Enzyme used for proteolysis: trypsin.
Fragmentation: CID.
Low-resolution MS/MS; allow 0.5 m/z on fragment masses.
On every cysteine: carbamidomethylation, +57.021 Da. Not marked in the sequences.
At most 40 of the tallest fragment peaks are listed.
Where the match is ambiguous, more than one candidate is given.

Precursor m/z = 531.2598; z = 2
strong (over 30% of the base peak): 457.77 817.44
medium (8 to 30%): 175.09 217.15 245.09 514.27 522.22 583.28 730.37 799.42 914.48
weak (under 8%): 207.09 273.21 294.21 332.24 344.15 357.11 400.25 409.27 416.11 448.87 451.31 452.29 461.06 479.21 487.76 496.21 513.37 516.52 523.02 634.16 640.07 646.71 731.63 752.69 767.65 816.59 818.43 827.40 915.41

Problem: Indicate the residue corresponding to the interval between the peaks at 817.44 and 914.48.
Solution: The gap equals 97.04 and corresponds to proline (P), which has a residue mass of 97.05.

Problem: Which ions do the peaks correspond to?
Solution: 294.21 [y2 +FK] | 452.29 [y4 +SA] | 583.28 [y5 +M] | 730.37 [y6 +F] | 817.44 [y7 +S] | 409.27 [y7 2+] | 914.48 [y8 +P] | 457.77 [y8 2+] | 245.09 [b2 +FP] | 332.24 [b3 +S] | 479.21 [b4 +F] | 915.41 [b8] | 799.42 [y7-H2O] | 400.25 [y7-H2O 2+] | 217.15 [a2] | 522.22 [precursor-H2O 2+] | 818.43 [y7 isotope]

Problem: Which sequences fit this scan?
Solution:
1) FPSFMSAFK: confident

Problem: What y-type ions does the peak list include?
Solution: y2, y4, y5, y6, y7 and y8.

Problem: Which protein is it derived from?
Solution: Ribonucleoside-diphosphate reductase NrdEB subunit alpha (nrdEB, O31875), residues 90 to 98 (other genes whose proteins hold it: 3).

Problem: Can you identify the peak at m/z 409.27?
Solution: The ion at m/z 409.27 is y7 2+, corresponding to the last 7 residues (SFMSAFK), charge 2+.

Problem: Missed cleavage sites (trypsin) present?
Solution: Count: 0.